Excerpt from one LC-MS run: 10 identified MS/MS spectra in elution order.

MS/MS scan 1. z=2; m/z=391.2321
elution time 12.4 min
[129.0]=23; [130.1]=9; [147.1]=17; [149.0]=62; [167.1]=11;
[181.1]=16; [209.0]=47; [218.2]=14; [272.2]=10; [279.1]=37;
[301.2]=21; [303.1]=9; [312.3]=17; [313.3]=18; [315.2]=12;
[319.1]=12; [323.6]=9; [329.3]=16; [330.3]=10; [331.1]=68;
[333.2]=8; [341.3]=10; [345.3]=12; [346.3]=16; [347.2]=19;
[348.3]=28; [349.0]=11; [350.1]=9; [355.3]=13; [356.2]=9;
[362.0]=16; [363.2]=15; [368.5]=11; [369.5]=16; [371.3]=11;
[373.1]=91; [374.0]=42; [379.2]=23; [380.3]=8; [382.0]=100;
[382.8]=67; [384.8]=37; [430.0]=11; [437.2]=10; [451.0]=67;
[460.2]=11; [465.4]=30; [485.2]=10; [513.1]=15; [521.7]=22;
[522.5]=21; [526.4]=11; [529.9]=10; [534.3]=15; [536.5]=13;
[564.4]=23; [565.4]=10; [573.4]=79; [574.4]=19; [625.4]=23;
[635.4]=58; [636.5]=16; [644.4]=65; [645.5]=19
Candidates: {"HAIELAK": "99%"}
Share of listed intensity explained: 37%
Precursor neutral mass: 780.450 Da
Residues the ladder does not order: none
Labelled peaks: 147.1 = y_1; 181.1 = a_2; 209.0 = b_2; 218.2 = y_2; 313.3 = y_3-H2O; 331.1 = y_3; 382.0 = parent-H2O^2+; 460.2 = y_4; 564.4 = b_5; 565.4 = b_5 iso1; 573.4 = y_5; 574.4 = y_5 iso1; 635.4 = b_6; 636.5 = b_6 iso1; 644.4 = y_6; 645.5 = y_6 iso1

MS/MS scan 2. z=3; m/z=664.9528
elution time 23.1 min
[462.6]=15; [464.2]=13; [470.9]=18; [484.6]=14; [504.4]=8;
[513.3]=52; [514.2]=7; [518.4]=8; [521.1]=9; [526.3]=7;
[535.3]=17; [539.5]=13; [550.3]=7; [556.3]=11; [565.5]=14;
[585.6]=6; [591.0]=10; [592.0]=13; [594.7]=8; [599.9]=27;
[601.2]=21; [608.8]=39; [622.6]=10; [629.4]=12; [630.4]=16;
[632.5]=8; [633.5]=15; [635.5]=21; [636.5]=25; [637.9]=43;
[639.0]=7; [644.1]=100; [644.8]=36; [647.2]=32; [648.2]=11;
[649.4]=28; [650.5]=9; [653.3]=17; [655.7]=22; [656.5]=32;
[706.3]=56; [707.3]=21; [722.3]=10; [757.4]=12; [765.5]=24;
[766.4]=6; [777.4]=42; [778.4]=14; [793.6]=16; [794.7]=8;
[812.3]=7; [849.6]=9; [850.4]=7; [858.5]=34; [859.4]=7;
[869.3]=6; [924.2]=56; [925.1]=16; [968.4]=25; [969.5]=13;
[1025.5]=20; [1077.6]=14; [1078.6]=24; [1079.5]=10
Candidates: {"TM(ox)RDEYGVTM(ox)AGGQGEMK": "99%"}
Share of listed intensity explained: 47%
Precursor neutral mass: 1991.837 Da
Residues the ladder does not order: T1-Y6, G12-Q14, G15-E16
Labelled peaks: 464.2 = y_4; 504.4 = y_10-H2O^2+; 513.3 = y_10^2+; 526.3 = b_9-H2O^2+; 535.3 = b_9^2+; 608.8 = b_10^2+; 644.1 = b_11^2+; 649.4 = y_6 or b_5; 706.3 = y_7; 707.3 = y_7 iso1; 765.5 = b_14^2+; 777.4 = y_8; 778.4 = y_8 iso1; 812.3 = b_6; 858.5 = b_16^2+; 869.3 = b_7; 924.2 = b_17^2+; 968.4 = b_8; 969.5 = b_8 iso1; 1025.5 = y_10

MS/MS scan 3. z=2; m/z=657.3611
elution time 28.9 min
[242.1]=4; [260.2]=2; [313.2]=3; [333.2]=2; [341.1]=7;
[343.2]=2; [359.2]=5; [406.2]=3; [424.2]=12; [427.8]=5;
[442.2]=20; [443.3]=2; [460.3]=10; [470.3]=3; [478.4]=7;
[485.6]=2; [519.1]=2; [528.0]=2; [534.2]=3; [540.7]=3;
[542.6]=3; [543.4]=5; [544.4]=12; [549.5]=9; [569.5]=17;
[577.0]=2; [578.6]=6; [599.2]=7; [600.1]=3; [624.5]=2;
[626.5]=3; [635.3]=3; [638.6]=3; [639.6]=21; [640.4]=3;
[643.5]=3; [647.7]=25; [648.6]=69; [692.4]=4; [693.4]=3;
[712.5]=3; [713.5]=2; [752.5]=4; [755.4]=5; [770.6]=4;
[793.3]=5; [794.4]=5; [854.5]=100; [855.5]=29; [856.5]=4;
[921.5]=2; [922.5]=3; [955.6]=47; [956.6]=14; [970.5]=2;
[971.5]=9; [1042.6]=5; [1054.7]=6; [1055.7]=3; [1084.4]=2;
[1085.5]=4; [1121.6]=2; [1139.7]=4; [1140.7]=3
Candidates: {"TGTVTPNVGQAIR": "99%"}
Share of listed intensity explained: 64%
Precursor neutral mass: 1312.708 Da
Residues the ladder does not order: T1-T3, P6-N7, G9-I12
Labelled peaks: 242.1 = b_3-H2O; 260.2 = b_3; 427.8 = y_8^2+; 442.2 = b_5-H2O; 443.3 = b_5-H2O iso1; 460.3 = b_5; 470.3 = y_4-NH3; 544.4 = y_5; 569.5 = y_11-H2O^2+; 643.5 = y_6; 648.6 = parent-H2O^2+; 752.5 = b_8-H2O; 770.6 = b_8; 854.5 = y_8; 855.5 = y_8 iso1; 955.6 = y_9; 956.6 = y_9 iso1; 1054.7 = y_10; 1055.7 = y_10 iso1; 1121.6 = b_12-H2O; 1139.7 = b_12; 1140.7 = b_12 iso1

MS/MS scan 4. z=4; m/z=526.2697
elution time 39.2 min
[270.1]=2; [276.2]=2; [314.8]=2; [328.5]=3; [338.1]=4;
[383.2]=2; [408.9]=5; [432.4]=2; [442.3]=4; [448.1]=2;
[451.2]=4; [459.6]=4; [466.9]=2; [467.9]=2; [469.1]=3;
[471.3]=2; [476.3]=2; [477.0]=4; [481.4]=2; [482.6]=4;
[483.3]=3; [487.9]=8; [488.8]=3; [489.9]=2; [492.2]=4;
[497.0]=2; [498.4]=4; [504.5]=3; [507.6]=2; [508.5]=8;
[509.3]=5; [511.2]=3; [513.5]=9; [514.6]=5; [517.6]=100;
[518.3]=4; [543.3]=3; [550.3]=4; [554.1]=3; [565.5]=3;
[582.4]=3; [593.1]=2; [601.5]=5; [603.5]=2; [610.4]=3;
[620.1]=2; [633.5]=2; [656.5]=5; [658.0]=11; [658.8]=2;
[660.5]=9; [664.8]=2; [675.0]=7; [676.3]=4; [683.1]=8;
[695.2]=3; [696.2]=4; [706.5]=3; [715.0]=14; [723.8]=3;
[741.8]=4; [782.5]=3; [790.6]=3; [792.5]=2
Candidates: {"ERGVTINIAHVEYQTDTR": "95%"}
Share of listed intensity explained: 14%
Precursor neutral mass: 2101.050 Da
Residues the ladder does not order: E1-T5, N7-E12, Y13-Q14, T15-D16, T17-R18
Labelled peaks: 276.2 = y_2; 492.2 = y_4; 543.3 = b_5; 656.5 = b_6; 658.0 = y_11-H2O^2+; 660.5 = b_12^2+; 715.0 = y_12-H2O^2+

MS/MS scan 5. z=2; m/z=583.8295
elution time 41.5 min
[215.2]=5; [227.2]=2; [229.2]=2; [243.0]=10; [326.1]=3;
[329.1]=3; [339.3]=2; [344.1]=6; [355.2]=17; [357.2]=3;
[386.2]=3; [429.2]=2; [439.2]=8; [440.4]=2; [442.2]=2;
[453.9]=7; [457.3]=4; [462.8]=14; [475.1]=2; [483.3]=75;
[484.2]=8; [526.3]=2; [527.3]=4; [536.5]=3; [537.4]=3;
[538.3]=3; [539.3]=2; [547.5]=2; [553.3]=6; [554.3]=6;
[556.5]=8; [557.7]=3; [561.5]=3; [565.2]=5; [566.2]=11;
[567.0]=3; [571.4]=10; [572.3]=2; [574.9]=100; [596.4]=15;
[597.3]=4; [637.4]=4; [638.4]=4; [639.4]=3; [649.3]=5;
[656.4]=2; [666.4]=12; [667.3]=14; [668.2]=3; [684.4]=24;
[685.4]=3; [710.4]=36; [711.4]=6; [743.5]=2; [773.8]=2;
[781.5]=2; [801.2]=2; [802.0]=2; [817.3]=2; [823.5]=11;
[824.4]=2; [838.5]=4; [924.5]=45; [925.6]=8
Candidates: {"IETLNLPGGPR": "99%"}
Share of listed intensity explained: 80%
Precursor neutral mass: 1165.644 Da
Residues the ladder does not order: I1-E2, G9-R11
Labelled peaks: 215.2 = a_2; 243.0 = b_2; 326.1 = b_3-H2O; 329.1 = y_3; 344.1 = b_3; 386.2 = y_4; 429.2 = a_4; 439.2 = b_4-H2O; 440.4 = b_4-H2O iso1; 457.3 = b_4; 462.8 = y_9^2+; 483.3 = y_5; 484.2 = y_5 iso1; 553.3 = b_5-H2O; 554.3 = b_5-NH3; 571.4 = b_5; 572.3 = b_5 iso1; 574.9 = parent-H2O^2+; 596.4 = y_6; 597.3 = y_6 iso1; 656.4 = a_6; 666.4 = b_6-H2O; 667.3 = b_6-NH3; 668.2 = b_6-NH3 iso1; 684.4 = b_6; 685.4 = b_6 iso1; 710.4 = y_7; 711.4 = y_7 iso1; 781.5 = b_7; 823.5 = y_8; 824.4 = y_8 iso1; 838.5 = b_8; 924.5 = y_9; 925.6 = y_9 iso1

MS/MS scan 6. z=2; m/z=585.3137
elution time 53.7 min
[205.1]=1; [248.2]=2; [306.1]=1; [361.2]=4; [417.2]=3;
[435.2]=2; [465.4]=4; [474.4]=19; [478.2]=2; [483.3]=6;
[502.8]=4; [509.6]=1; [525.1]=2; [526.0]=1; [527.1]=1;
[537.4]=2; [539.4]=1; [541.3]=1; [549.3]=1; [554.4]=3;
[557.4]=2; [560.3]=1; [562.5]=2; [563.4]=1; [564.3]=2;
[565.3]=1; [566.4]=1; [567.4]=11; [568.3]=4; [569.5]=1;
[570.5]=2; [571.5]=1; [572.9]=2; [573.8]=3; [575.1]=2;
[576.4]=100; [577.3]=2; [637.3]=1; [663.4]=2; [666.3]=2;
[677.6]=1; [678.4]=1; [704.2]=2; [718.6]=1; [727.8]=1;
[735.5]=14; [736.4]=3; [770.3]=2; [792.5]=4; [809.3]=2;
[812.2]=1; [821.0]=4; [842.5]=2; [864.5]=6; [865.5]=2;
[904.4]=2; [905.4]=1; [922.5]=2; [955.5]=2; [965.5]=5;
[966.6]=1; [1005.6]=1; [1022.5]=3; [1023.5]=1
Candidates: {"FGTEFNILTK": "99%"}
Share of listed intensity explained: 65%
Precursor neutral mass: 1168.613 Da
Residues the ladder does not order: F5-N6, L8-K10
Labelled peaks: 361.2 = y_3; 417.2 = b_4-H2O; 435.2 = b_4; 474.4 = y_4; 483.3 = y_8^2+; 502.8 = y_9-H2O^2+; 576.4 = parent-H2O^2+; 735.5 = y_6; 736.4 = y_6 iso1; 792.5 = b_7-NH3; 864.5 = y_7; 865.5 = y_7 iso1; 965.5 = y_8; 966.6 = y_8 iso1; 1022.5 = y_9

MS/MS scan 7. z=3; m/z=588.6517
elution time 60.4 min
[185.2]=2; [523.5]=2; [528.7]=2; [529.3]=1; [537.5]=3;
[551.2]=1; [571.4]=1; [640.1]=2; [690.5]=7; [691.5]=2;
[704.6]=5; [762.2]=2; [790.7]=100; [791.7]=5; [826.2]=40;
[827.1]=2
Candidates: {"IAGDELDTAVVEYLKK": "90%"}
Share of listed intensity explained: 85%
Precursor neutral mass: 1762.933 Da
Residues the ladder does not order: L6-K16
Labelled peaks: 185.2 = b_2; 640.1 = y_11^2+; 704.6 = y_12^2+; 762.2 = y_13^2+; 790.7 = y_14^2+; 826.2 = y_15^2+

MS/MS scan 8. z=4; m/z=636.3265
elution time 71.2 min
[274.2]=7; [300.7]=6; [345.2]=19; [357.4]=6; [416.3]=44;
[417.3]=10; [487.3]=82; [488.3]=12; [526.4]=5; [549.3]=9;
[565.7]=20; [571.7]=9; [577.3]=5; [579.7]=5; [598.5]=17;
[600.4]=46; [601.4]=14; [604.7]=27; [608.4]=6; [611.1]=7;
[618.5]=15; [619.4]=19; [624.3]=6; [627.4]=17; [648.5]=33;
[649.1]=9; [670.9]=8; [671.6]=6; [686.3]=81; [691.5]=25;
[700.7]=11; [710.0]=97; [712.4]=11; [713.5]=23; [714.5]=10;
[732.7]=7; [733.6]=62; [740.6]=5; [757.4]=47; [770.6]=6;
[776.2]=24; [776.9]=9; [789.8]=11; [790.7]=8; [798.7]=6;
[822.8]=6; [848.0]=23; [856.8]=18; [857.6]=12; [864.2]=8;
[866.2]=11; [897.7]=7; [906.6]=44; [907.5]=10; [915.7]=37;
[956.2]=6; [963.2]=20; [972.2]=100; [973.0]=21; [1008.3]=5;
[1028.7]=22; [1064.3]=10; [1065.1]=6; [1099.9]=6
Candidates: {"SEMGYTDQKPLEYTSVILAAAVR": "90%"}
Share of listed intensity explained: 41%
Precursor neutral mass: 2541.277 Da
Residues the ladder does not order: S1-E2, M3-S15, V22-R23
Labelled peaks: 274.2 = y_2; 300.7 = y_6^2+; 345.2 = y_3; 357.4 = y_7^2+; 416.3 = y_4; 417.3 = y_4 iso1; 487.3 = y_5; 488.3 = y_5 iso1; 600.4 = y_6; 601.4 = y_6 iso1; 713.5 = y_7; 714.5 = y_7 iso1; 776.2 = y_21^3+; 866.2 = b_15^2+; 906.6 = b_16-H2O^2+; 915.7 = b_16^2+; 972.2 = b_17^2+; 1028.7 = b_18^2+; 1064.3 = b_19^2+

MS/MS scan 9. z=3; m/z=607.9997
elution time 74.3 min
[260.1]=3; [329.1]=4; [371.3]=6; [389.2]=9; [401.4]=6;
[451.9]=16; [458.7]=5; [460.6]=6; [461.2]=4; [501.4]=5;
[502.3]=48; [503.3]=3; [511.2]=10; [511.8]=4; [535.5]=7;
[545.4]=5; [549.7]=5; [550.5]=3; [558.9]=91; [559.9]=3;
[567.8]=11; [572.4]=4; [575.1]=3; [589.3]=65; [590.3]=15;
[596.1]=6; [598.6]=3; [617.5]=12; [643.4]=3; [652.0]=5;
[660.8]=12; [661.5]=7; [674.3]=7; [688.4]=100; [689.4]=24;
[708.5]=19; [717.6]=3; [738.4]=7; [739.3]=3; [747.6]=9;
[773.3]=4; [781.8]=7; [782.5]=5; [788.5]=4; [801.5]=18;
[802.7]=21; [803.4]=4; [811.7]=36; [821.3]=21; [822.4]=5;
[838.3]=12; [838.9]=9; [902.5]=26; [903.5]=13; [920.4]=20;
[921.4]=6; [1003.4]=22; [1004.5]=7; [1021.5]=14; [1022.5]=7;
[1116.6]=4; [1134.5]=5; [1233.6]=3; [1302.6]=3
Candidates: {"SLQSEEFVTLVSLEIK": "99%"}
Share of listed intensity explained: 88%
Precursor neutral mass: 1820.977 Da
Residues the ladder does not order: S1-L2, S4-E5
Labelled peaks: 260.1 = y_2; 329.1 = b_3; 371.3 = y_3-H2O; 389.2 = y_3; 451.9 = y_8^2+ or b_8-H2O^2+; 460.6 = b_8^2+; 501.4 = y_9^2+; 502.3 = y_4; 503.3 = y_4 iso1; 511.2 = b_9^2+; 545.4 = b_5; 558.9 = b_10-H2O^2+; 567.8 = b_10^2+; 589.3 = y_5; 590.3 = y_5 iso1; 617.5 = b_11^2+; 660.8 = b_12^2+; 674.3 = b_6; 688.4 = y_6; 689.4 = y_6 iso1; 708.5 = b_13-H2O^2+; 738.4 = y_13-H2O^2+; 747.6 = y_13^2+; 781.8 = b_14^2+; 801.5 = y_7; 802.7 = y_14-H2O^2+; 811.7 = y_14^2+; 821.3 = b_7; 822.4 = b_7 iso1; 838.3 = b_15^2+; 902.5 = y_8; 903.5 = y_8 iso1; 920.4 = b_8; 921.4 = b_8 iso1; 1003.4 = b_9-H2O; 1004.5 = b_9-H2O iso1; 1021.5 = b_9; 1022.5 = b_9 iso1; 1116.6 = b_10-H2O; 1134.5 = b_10; 1233.6 = b_11

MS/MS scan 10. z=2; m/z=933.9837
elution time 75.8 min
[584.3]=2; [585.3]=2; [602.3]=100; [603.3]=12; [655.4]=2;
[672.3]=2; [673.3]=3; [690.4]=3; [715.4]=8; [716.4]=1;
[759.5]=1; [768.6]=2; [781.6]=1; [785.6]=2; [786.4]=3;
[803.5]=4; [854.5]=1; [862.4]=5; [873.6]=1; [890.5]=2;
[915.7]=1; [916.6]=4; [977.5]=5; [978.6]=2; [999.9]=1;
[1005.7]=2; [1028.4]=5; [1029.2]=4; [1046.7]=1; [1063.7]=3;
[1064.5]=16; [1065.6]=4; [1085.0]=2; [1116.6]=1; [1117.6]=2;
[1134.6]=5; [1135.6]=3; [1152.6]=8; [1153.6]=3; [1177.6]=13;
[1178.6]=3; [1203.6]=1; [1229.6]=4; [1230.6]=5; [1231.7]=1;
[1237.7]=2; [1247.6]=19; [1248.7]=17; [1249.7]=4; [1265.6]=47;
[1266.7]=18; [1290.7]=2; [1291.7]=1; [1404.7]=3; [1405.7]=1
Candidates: {"TTFLNILSDFIPSNER": "99%"}
Share of listed intensity explained: 78%
Precursor neutral mass: 1865.953 Da
Residues the ladder does not order: T1-L4, P12-R16
Labelled peaks: 585.3 = y_5-NH3; 602.3 = y_5; 603.3 = y_5 iso1; 673.3 = b_6-NH3; 690.4 = b_6; 715.4 = y_6; 716.4 = y_6 iso1; 786.4 = b_7-NH3; 803.5 = b_7; 862.4 = y_7; 890.5 = b_8; 1064.5 = y_9; 1065.6 = y_9 iso1; 1134.6 = b_10-H2O; 1152.6 = b_10; 1153.6 = b_10 iso1; 1177.6 = y_10; 1178.6 = y_10 iso1; 1237.7 = a_11; 1247.6 = b_11-H2O; 1265.6 = b_11; 1266.7 = b_11 iso1; 1290.7 = y_11; 1291.7 = y_11 iso1; 1404.7 = y_12; 1405.7 = y_12 iso1

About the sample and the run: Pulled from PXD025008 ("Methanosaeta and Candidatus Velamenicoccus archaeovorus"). Metaproteomics of a methanogenic limonene-degrading enrichment culture containing Methanosaeta and the Omnitrophica (OP3) epibiont Candidatus Velamenicoccus archaeovorus, to study its predatory metabolism. Two replicate cultures were split by differential centrifugation into three cell fractions (10kS cells, 100S aggregates, 100S cells), each separated by SDS-PAGE into 10 gel slices. The sample: run type: fraction series; organism: Methanosaeta and Candidatus Velamenicoccus archaeovorus (enrichment culture); material: cells; medium: methanogenic medium with limonene as carbon source; extract: 10 000 S pellet (10kS cells); fraction: gel slice 02. Peptides were generated by digestion with trypsin. Fragmentation was carried out by CID, with LTQ Orbitrap Velos as the instrument. The fragment scans are low resolution (about ±0.5 m/z).